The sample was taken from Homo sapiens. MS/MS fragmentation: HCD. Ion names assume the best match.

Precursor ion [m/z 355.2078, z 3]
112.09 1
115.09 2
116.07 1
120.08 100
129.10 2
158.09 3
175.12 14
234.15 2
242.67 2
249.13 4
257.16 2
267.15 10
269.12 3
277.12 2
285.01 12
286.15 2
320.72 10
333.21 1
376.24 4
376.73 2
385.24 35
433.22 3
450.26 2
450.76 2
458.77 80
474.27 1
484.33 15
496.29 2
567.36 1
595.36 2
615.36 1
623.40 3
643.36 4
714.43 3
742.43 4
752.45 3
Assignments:
175.12: y1 +R
484.33: y4 +PLV
242.67: y4++
320.72: y5++ +R
385.24: y6++ +E
458.77: y7++ +F
158.09: y1-NH3
257.16: y2-NH3
623.40: y5-NH3
752.45: y6-NH3
376.24: y6-H2O++
450.26: y7-NH3++
267.15: a2
249.13: internal-FE-CO
277.12: internal-FE
286.15: internal-ER
433.22: internal-FER
496.29: internal-ERPL
112.09: imm R-NH3
120.08: imm F
Leading candidate: FFERPLVR (confidence 99%)
Mods: none | Chemical formula: C51H78N14O11 | Precursor error: +3.9 ppm | Backbone bonds with an ion: 5 of 7 | Residues the ladder does not order: P5-V7